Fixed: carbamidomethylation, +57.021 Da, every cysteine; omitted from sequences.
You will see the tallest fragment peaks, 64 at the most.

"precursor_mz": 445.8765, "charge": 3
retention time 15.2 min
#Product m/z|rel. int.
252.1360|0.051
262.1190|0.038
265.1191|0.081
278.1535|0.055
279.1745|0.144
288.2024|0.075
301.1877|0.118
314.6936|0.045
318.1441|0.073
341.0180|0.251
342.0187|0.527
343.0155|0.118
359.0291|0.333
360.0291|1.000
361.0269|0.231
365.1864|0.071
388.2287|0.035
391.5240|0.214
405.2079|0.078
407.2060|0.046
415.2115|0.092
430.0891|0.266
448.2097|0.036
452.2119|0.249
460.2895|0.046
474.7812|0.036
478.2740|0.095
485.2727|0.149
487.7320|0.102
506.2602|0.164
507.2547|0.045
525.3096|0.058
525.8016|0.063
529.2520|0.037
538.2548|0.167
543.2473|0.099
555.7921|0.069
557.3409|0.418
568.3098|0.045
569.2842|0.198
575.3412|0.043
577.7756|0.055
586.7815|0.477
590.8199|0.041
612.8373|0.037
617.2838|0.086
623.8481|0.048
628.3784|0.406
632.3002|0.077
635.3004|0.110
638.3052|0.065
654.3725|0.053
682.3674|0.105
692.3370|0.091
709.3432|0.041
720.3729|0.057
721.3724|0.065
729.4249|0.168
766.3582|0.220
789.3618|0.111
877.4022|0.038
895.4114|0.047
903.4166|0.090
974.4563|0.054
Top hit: YPTAHGACLSMK 99%
Calculated mass: 1334.6111 Da
Precursor error: -2.6 ppm
Share of listed intensity explained: 24%
Cleavages seen: 10 of 11
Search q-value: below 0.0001
Protein: Peptidase M1 membrane alanine aminopeptidase domain-containing protein (MXAN_3159, Q1D7L1)
Taxon: Myxococcus xanthus
Measured neutral mass: 1334.608 Da
Order not shown by the fragments: M11-K12
Peaks accounted for:
y11^2 586.7815
y8^2 452.2119
y7 766.3582
y11^3 391.5240
y10^2 538.2548
y9^2 487.7320
y4 478.2740
y8 903.4166
y3 365.1864
y5 638.3052
y11-H2O^2 577.7756
y2 278.1535
y9 974.4563
internal PTAH 407.2060
y6 709.3432
y10-H2O^2 529.2520

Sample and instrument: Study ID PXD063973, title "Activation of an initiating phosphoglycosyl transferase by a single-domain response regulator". Organism(s): Myxococcus xanthus DK 1622. Recorded for this sample: strain: DK1622 background; material: cells. Cleaved with trypsin. Peptides were fragmented with HCD and the spectra were recorded on Orbitrap Exploris 480.